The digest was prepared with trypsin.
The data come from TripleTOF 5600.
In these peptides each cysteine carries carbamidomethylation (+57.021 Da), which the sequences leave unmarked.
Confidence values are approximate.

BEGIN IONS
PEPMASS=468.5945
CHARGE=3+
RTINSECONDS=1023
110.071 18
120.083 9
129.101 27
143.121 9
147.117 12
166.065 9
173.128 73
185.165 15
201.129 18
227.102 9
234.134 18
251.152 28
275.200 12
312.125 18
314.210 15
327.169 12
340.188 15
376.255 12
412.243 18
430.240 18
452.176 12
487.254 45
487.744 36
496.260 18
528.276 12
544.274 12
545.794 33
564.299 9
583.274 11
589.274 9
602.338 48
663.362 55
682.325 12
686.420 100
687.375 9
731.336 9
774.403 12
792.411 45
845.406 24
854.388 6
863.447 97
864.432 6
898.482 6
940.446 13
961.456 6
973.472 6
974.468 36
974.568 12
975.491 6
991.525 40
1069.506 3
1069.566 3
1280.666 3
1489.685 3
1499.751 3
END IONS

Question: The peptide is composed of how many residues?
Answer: Residues: 13.

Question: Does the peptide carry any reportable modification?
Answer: No.

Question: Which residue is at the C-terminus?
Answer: It is lysine (K).

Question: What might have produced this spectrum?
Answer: SLLVQAEGTEKTK 99%

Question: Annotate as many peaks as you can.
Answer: y8 at 863.447, a2 at 173.128, y6 at 663.362, y11^2 at 602.338, y7 at 792.411, y9-18^2 at 487.254, y9-17^2 at 487.744, y9-17 at 974.468, y10^2 at 545.794, y1-18 at 129.101, y9^2 at 496.260, b3 at 314.210, y3 at 376.255, y7-18 at 774.403

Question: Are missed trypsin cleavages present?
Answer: The sequence shows 1: after K11.

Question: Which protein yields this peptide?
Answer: Alpha-2-macroglobulin-like (LOC109096700, A0A9Q9X6C2), residues 884 to 896 (other genes whose proteins hold it: 15).